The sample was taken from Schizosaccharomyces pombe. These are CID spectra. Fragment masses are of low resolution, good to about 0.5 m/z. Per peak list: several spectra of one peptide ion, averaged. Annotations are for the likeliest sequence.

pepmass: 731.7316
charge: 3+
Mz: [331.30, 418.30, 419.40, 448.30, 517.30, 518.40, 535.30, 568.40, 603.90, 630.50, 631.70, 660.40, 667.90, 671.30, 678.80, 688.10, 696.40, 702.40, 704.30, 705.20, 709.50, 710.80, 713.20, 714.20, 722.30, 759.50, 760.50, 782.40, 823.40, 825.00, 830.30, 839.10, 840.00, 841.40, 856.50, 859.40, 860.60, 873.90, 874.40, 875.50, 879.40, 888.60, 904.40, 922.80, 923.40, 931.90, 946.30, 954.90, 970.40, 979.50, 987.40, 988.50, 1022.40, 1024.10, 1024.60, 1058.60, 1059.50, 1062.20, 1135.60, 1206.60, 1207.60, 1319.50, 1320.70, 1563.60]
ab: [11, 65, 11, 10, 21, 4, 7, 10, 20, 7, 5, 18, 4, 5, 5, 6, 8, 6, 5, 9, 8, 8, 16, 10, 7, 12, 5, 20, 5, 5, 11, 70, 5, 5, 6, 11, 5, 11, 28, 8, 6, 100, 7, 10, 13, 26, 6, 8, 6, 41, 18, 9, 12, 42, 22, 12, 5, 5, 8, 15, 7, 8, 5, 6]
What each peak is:
331.30 y3
418.30 y4
419.40 y4 iso1
448.30 b4
517.30 y5
518.40 y5 iso1
535.30 b5
568.40 b11++
603.90 b12++
630.50 y6
660.40 b13++
667.90 y12++
713.20 b7-H2O
759.50 y7
760.50 y7 iso1
782.40 b15++
830.30 y16++ or b16-H2O++
839.10 b16++
841.40 b9-H2O
856.50 y8-H2O
859.40 b9
860.60 b9 iso1
873.90 y17++
874.40 y8
875.50 y8 iso1
879.40 b17-H2O++
888.60 b17++
931.90 b18++
954.90 y18++
979.50 b19-H2O++
987.40 y9
1022.40 b10
1024.10 b20++
1058.60 y10
1059.50 y10 iso1
1135.60 b11
1206.60 b12
1207.60 b12 iso1
1319.50 b13
1320.70 b13 iso1
1563.60 b15
Proposed peptides:
1) VGQYSPVGAYLAIDEIVSIAK - confident
Modified residues: none
Chemical formula: C101H161N23O31
Matched intensity: 80%
Bond coverage: 14 of 20
Residues whose order the peaks leave open: V1-Q3, P6-A9, I19-A20